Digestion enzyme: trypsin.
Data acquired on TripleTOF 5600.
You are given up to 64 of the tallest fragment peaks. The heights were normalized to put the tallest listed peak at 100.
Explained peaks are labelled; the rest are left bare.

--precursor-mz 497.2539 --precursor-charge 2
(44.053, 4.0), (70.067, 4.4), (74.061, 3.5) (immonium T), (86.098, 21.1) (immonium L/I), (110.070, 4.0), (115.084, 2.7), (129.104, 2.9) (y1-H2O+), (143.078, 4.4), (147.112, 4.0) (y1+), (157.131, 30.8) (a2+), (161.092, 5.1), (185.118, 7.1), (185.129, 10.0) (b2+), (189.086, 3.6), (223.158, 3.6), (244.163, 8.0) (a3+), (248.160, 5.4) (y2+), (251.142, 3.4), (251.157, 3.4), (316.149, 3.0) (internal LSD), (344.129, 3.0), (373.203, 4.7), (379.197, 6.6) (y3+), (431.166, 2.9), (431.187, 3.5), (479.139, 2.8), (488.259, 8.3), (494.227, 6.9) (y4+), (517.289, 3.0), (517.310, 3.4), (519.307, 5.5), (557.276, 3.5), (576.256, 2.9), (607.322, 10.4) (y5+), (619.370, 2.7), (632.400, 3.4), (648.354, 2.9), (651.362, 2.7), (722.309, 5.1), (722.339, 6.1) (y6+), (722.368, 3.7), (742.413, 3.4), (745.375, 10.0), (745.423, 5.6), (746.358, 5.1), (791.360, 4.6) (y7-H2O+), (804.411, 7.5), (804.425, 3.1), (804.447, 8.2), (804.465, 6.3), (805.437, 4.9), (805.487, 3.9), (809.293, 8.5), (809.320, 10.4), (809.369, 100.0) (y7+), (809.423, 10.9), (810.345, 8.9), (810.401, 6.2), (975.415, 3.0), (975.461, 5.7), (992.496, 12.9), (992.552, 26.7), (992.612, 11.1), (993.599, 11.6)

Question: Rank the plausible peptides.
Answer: ALSDIDMTK
Chance of being right: 0.99
Other possibilities: nothing close